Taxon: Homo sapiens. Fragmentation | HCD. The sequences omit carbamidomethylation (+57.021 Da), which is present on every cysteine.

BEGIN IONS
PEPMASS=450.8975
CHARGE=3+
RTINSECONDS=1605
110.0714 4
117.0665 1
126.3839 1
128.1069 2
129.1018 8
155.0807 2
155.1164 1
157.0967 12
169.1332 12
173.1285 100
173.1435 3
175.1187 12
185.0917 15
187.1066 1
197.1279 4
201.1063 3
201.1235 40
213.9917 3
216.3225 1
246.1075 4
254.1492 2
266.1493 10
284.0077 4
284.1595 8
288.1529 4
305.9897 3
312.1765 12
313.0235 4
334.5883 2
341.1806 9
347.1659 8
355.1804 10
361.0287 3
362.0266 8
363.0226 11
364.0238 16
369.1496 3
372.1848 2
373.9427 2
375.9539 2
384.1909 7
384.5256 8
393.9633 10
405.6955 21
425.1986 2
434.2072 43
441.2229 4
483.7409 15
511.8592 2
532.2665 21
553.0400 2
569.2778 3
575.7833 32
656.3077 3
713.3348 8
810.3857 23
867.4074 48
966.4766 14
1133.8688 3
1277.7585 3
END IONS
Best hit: TVSPVGPGSQEHR (very high, 99%)
Precursor mass error: +1.4 ppm
Matched intensity: 83%
From protein: PR domain zinc finger protein 1 (PRDM1, O75626)
Protein positions: 359-371
Species: Homo sapiens
Precursor neutral mass: 1349.671 Da
Residues the ladder does not order: T1-V2
Annotation:
175.1187 → y1
312.1765 → y2
441.2229 → y3
569.2778 → y4
656.3077 → y5
713.3348 → y6
810.3857 → y7
405.6955 → y7++
867.4074 → y8
434.2072 → y8++
966.4766 → y9
483.7409 → y9++
532.2665 → y10++
355.1804 → y10+++
575.7833 → y11++
384.1909 → y11+++
201.1235 → b2
288.1529 → b3
425.1986 → y8-H2O++
173.1285 → a2
129.1018 → VG-CO internal
155.0807 → GP internal
157.0967 → VG internal
169.1332 → PV-CO internal
185.0917 → SP internal
187.1066 → VS internal
197.1279 → PV internal
254.1492 → PVG internal
266.1493 → VSP-H2O internal
284.1595 → VSP internal
341.1806 → SPVG internal
110.0714 → Imm-H
384.5256 → y11+++ 13C